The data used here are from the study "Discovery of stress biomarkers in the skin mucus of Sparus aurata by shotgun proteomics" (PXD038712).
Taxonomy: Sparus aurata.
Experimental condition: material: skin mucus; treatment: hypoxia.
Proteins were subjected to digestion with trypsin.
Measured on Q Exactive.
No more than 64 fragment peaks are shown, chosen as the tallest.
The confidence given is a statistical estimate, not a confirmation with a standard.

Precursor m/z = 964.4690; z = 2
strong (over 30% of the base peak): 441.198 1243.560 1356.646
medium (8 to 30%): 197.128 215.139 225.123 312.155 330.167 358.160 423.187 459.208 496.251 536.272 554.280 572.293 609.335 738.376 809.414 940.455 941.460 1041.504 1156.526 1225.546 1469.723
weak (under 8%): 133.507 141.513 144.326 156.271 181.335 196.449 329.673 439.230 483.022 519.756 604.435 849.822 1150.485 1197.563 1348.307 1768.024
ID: ELDTLISDTMAELGTYR
Conf.: 0.99
Next best: none
Elemental formula: C82H134N20O31S; Theoretical neutral mass: 1926.9245 Da; Mass error: -0.5 ppm; Matched intensity: 74%; Cleavages seen: 12 of 16; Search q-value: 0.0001; Taxon: Sparus aurata
Annotation: 215.139 [a2], 225.123 [b2-H2O], 330.167 [a3], 358.160 [b3], 439.230 [y3], 441.198 [b4-H2O], 459.208 [b4], 496.251 [y4], 554.280 [b5-H2O], 572.293 [b5], 609.335 [y5], 738.376 [y6], 809.414 [y7], 940.455 [y8], 941.460 [y8 iso1], 1041.504 [y9], 1156.526 [y10], 1225.546 [y11-H2O], 1243.560 [y11], 1356.646 [y12], 1469.723 [y13]